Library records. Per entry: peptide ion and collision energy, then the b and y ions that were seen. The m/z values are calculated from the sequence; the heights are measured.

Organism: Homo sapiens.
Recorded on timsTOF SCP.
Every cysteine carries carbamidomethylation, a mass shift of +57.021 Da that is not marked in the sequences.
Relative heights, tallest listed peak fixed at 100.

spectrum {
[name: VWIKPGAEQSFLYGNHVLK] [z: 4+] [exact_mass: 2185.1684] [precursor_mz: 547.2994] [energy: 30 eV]
No.           m/z           INTENSITY [%] Ion
-------------------------------------------------------
1             286.155       25            b2+
2             334.198       100           y6++
3             359.265       4             y3+
4             415.730       55            y7++
5             472.272       66            y8++
6             527.334       30            b4+
7             667.389       19            y6+
8             752.445       25            b7+
9             830.428       36            y15++
10            830.452       22            y7+
11            943.536       28            y8+
12            1090.604      31            y9+
13            1243.647      17            b11+
}

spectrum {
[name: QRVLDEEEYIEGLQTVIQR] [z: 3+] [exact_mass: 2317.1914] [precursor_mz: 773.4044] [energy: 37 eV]
No.           m/z           INTENSITY [%] Ion
-------------------------------------------------------
1             416.262       50            y3+
2             497.319       55            b4+
3             500.241       86            b8++
4             515.330       54            y4+
5             522.296       60            y9++
6             578.838       72            y10++
7             581.772       99            b9++
8             616.378       60            y5+
9             702.836       87            b11++
10            731.346       78            b12++
11            741.389       78            b6+
12            744.436       72            y6+
13            787.888       100           b13++
14            870.432       46            b7+
15            914.542       9             y8+
16            999.474       23            b8+
17            1043.584      65            y9+
18            1162.537      63            b9+
19            1461.686      30            b12+
}

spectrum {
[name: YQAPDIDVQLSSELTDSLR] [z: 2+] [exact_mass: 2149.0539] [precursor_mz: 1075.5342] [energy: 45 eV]
No.           m/z           INTENSITY [%] Ion
-------------------------------------------------------
1             292.129       34            b2+
2             363.166       100           b3+
3             375.235       73            y3+
4             490.262       68            y4+
5             575.246       98            b5+
6             688.330       63            b6+
7             704.394       80            y6+
8             920.468       35            y8+
9             1007.500      38            y9+
10            1143.568      62            b10+
}

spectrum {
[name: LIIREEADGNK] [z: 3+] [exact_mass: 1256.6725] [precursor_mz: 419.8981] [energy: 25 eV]
No.           m/z           INTENSITY [%] Ion
-------------------------------------------------------
1             227.175       31            b2+
2             261.156       37            y2+
3             318.177       25            y3+
4             499.269       25            b9++
5             516.259       100           y9++
6             572.801       66            y10++
7             625.403       20            b5+
8             754.446       20            b6+
9             940.510       18            b8+
}

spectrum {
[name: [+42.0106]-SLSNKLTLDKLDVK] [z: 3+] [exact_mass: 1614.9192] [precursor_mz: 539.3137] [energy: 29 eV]
No.           m/z           INTENSITY [%] Ion
-------------------------------------------------------
1             243.134       22            b2+
2             246.181       39            y2+
3             301.697       53            y5++
4             330.166       39            b3+
5             359.211       62            y6++
6             361.208       28            y3+
7             393.721       44            b7++
8             415.753       44            y7++
9             444.209       41            b4+
10            466.277       50            y8++
11            474.292       59            y4+
12            572.304       46            b5+
13            586.866       35            y10++
14            602.387       40            y5+
15            628.366       25            b11++
16            643.888       38            y11++
17            685.388       36            b6+
18            685.880       33            b12++
19            687.404       100           y12++
20            717.414       31            y6+
21            735.414       54            b13++
22            743.946       33            y13++
23            786.436       26            b7+
24            830.498       39            y7+
25            899.520       19            b8+
26            931.546       56            y8+
27            1014.547      11            b9+
28            1044.630      21            y9+
29            1172.725      21            y10+
}

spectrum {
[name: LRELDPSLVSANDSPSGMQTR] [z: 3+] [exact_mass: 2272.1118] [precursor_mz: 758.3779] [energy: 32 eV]
No.           m/z           INTENSITY [%] Ion
-------------------------------------------------------
1             388.690       23            y7++
2             432.206       70            y8++
3             462.761       100           b8++
4             512.295       55            b9++
5             512.319       96            b4+
6             535.266       54            y4+
7             555.811       67            b10++
8             582.259       80            y11++
9             592.287       42            y5+
10            625.775       77            y12++
11            627.346       41            b5+
12            648.351       58            b12++
13            679.319       27            y6+
14            705.865       94            b13++
15            749.381       70            b14++
16            776.372       58            y7+
17            811.431       48            b7+
18            823.894       21            y16++
19            863.404       53            y8+
20            924.515       41            b8+
21            935.454       63            b18++
22            978.431       42            y9+
23            1023.583      29            b9+
24            1092.474      26            y10+
25            1110.615      38            b10+
26            1163.511      47            y11+
27            1250.543      51            y12+
}

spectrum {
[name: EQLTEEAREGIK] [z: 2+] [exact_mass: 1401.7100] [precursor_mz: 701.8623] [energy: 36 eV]
No.           m/z           INTENSITY [%] Ion
-------------------------------------------------------
1             258.108       57            b2+
2             260.197       67            y2+
3             317.218       57            y3+
4             371.193       80            b3+
5             446.261       41            y4+
6             472.240       100           b4+
7             601.283       93            b5+
8             602.362       45            y5+
9             673.399       94            y6+
10            730.325       66            b6+
11            802.442       52            y7+
12            931.484       94            y8+
13            1032.532      49            y9+
14            1086.506      41            b9+
15            1143.528      37            b10+
16            1145.616      54            y10+
}

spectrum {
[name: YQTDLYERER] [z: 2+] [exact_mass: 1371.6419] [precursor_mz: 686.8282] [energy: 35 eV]
No.           m/z           INTENSITY [%] Ion
-------------------------------------------------------
1             393.177       55            b3+
2             460.263       73            y3+
3             508.204       96            b4+
4             589.305       100           y4+
5             752.369       89            y5+
6             784.351       64            b6+
7             1081.527      51            y8+
}